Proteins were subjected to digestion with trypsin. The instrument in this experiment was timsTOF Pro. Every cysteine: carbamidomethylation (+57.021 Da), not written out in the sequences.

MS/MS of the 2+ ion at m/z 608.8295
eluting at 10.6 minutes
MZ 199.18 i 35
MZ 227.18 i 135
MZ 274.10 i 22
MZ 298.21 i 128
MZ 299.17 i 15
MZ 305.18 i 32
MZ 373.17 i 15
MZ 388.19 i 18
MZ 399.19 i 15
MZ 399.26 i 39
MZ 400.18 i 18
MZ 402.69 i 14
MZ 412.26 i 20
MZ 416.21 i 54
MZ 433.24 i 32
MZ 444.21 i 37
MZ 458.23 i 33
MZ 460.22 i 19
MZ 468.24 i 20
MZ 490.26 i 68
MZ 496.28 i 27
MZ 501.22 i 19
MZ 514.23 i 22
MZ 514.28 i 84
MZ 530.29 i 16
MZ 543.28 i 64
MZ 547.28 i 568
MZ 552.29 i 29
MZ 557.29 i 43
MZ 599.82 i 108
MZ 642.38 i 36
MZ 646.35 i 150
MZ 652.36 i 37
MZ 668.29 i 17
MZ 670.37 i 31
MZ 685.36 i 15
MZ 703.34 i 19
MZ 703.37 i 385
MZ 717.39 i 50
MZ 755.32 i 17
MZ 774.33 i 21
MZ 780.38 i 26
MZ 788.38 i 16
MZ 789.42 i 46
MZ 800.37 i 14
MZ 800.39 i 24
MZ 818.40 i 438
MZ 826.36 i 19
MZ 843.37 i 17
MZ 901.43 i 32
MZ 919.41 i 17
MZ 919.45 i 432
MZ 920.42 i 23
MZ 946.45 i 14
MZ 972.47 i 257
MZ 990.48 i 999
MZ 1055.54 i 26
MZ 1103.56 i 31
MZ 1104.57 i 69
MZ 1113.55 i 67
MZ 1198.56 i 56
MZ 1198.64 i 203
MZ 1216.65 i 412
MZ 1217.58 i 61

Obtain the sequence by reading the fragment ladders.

Charge 2+ and m/z 608.8295 put the neutral mass of the precursor at 1215.644 Da.

Starting from water plus a proton (19.018), the y series reads from the C-terminus:
y? 305.18: +286.16 = unidentified residues
y? 433.24: +128.06 = Q
y? 490.26: +57.02 = G
y? 547.28: +57.02 = G
y? 646.35: +99.07 = V
y? 703.37: +57.02 = G
y? 818.40: +115.03 = D
y? 919.45: +101.05 = T
y? 990.48: +71.03 = A
y? 1103.56: +113.08 = L/I
Interval from the last y ion to the full peptide (MH+): 113.09 = L/I

b ions, from the N-terminus, starting at a proton (1.007):
b2 227.18: +226.17 = a gap consistent with L/I + L/I
b3 298.21: +71.03 = A
b4 399.26: +101.05 = T
b5 514.28: +115.02 = D
b? 670.37: +156.09 = tentatively R, or G + V, order unknown

So far the sequence reads LLATDGVGGQ<gap 286.16>, with masses in place of the unread parts. Each L may be isoleucine.

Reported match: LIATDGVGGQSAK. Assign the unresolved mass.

286.16 Da is SAK, whose residues add up to 286.164.
Whole peptide: calculated 1215.646 Da, measured 1215.644.

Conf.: near certain
Ions assigned: 199.18 a2; 227.18 b2; 274.10 int. TDG; 298.21 b3; 305.18 y3; 399.26 b4; 416.21 y4-NH3; 433.24 y4; 460.22 y10++; 490.26 y5; 496.28 b5-H2O; 514.28 b5; 543.28 y12-H2O++; 547.28 y6; 552.29 y12++; 599.82 precursor-H2O++; 642.38 a7; 646.35 y7; 652.36 b7-H2O; 670.37 b7; 685.36 y8-H2O; 703.37 y8; 800.39 y9-H2O; 818.40 y9; 901.43 y10-H2O; 919.45 y10; 972.47 y11-H2O; 990.48 y11; 1103.56 y12; 1216.65 precursor